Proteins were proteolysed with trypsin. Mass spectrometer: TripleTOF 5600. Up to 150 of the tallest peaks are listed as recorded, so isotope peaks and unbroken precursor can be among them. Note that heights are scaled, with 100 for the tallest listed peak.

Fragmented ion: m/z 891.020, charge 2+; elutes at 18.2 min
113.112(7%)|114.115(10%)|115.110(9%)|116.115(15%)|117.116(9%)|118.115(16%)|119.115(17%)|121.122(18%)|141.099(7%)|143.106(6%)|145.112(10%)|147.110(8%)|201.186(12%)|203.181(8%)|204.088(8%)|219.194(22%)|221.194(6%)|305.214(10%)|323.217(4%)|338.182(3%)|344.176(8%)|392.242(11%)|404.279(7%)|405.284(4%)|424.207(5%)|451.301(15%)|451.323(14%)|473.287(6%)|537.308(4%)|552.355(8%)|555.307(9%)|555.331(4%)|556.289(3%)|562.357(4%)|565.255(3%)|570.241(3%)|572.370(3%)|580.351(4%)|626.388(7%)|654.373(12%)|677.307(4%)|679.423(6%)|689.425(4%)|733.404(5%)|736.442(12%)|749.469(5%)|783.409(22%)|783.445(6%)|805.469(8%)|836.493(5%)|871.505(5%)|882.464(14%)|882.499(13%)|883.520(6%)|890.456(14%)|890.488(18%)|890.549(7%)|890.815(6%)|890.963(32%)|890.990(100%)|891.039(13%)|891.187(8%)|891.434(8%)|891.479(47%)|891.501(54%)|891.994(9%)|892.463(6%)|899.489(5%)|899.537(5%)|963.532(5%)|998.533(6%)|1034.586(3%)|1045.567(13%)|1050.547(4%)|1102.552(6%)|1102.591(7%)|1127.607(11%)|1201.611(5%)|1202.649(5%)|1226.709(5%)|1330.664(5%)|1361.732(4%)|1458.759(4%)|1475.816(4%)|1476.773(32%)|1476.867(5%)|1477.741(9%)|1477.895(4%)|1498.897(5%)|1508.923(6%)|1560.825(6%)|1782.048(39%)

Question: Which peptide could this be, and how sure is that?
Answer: [iTRAQ8plex]-SYVEVYGVEK[iTRAQ8plex]
Estimated probability: 0.99

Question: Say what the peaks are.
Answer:
451.32 → y1 +K[iTRAQ8plex]
580.35 → y2 +E
679.42 → y3 +V
736.44 → y4 +G
1127.61 → y7 +EVY
1226.71 → y8 +V
392.24 → b1 +[iTRAQ8plex]-S
555.31 → b2 +Y
654.37 → b3 +V
783.41 → b4 +E
882.50 → b5 +V
1045.57 → b6 +Y
1102.59 → b7 +G
1201.61 → b8 +V
1330.66 → b9 +E
562.36 → y2-H2O
626.39 → a3
890.99 → parent++
305.21 → intact tag
113.11 → reporter ion
114.12 → reporter ion
115.11 → reporter ion
116.12 → reporter ion
117.12 → reporter ion
118.12 → reporter ion
119.12 → reporter ion
121.12 → reporter ion